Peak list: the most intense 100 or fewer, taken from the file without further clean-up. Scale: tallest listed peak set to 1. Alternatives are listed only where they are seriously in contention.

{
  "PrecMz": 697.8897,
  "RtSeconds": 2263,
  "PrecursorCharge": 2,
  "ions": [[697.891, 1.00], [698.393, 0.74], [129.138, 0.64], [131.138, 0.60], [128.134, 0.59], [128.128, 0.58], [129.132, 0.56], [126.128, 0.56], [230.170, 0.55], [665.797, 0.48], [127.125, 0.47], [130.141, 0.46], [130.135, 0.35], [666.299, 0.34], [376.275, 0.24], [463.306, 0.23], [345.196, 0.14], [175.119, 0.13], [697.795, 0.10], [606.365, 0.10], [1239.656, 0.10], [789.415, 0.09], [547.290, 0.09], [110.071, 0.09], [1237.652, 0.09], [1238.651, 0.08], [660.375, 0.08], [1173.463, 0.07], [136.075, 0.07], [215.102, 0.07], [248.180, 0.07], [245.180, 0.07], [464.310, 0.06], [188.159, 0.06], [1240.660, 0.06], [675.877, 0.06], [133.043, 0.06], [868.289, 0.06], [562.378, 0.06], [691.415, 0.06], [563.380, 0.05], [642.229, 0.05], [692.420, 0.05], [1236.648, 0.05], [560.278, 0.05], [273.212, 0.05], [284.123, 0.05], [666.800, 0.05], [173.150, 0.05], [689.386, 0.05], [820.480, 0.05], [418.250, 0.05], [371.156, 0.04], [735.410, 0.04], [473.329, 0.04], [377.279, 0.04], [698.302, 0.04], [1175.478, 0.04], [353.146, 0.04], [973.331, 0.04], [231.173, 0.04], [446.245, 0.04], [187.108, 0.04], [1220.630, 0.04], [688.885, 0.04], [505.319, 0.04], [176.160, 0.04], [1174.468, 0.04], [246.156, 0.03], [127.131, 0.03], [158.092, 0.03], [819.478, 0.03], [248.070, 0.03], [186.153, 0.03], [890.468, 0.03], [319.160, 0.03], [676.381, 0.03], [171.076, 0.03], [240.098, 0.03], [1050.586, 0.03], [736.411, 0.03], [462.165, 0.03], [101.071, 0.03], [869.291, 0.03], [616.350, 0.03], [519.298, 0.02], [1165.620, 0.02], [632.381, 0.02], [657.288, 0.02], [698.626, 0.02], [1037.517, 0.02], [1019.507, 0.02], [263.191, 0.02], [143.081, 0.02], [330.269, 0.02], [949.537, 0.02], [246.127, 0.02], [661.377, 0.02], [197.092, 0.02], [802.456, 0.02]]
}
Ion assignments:
  376.275 y1+
  505.319 y2+
  606.365 y3+
  735.410 y4+
  949.537 y6+
  1050.586 y7+
  345.196 b1+
  446.245 b2+
  547.290 b3+
  660.375 b4+
  789.415 b5+
  890.468 b6+
  1019.507 b7+
  418.250 a2+
  519.298 a3+
  632.381 a4+
  688.885 precursor-H2O++
  697.891 precursor++
  230.170 intact tag
  126.128 reporter
  127.125 reporter
  127.131 reporter
  128.128 reporter
  128.134 reporter
  129.132 reporter
  129.138 reporter
  130.135 reporter
  130.141 reporter
  131.138 reporter
  231.173 intact tag 13C
  377.279 y1+ 13C
  661.377 b4+ 13C
  689.386 precursor-H2O++ 13C
  698.393 precursor++ 13C
  736.411 y4+ 13C
Putative IDs:
#1 [+229.1629]-DTTLETEK[+229.1629]	confident, 99%
Modifications: a TMT 6/10/11-plex tag on the N-terminus and a TMT 6/10/11-plex tag on K8 | Theoretical neutral mass: 1393.7706 Da | Precursor mass error: -4.1 ppm | Taxon: Mus musculus | Precursor neutral mass: 1393.765 Da

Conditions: Sample: Mus musculus. Experimental condition: material: CD4+ T cell blasts; extract: streptavidin affinity purification; mixed: p110δ-AviTag vs control pull-down, unstimulated vs TCR-stimulated. Enzyme used for proteolysis: trypsin. Instrument = Q Exactive Plus; fragmentation = HCD.